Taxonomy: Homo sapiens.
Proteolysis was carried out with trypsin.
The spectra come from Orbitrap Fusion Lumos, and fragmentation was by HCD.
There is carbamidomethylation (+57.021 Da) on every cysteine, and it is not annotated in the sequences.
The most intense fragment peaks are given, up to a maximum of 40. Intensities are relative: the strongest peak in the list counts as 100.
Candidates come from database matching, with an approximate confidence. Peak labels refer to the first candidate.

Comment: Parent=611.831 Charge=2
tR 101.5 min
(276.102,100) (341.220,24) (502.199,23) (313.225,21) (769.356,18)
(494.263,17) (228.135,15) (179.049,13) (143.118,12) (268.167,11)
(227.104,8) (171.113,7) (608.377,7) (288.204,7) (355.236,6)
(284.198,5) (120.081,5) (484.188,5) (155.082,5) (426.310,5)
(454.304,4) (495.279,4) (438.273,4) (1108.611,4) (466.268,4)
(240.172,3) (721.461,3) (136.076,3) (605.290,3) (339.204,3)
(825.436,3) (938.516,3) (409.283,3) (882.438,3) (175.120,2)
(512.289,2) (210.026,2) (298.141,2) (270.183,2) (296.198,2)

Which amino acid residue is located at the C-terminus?
That is cysteine (C).

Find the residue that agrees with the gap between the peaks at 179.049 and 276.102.
Gap 97.053: proline (P), residue mass 97.053.

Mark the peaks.
- 179.049: y1
- 276.102: y2
- 502.199: y4
- 769.356: y7
- 882.438: y8
- 171.113: b2
- 228.135: b3
- 341.220: b4
- 454.304: b5
- 608.377: b7
- 721.461: b8
- 484.188: y4-H2O
- 143.118: a2
- 313.225: a4
- 426.310: a5
- 155.082: int. PG
- 227.104: int. PE
- 268.167: int. IPG
- 270.183: int. VGI
- 284.198: int. GII
- 494.263: int. PGIPE

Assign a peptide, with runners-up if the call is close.
1) AVGIIPGIPEPC	99%

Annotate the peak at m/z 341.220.
The annotation at m/z 341.220 is b4, which stands for the first 4 residues (AVGI), charge 1+.

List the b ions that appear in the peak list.
b2, b3, b4, b5, b7 and b8.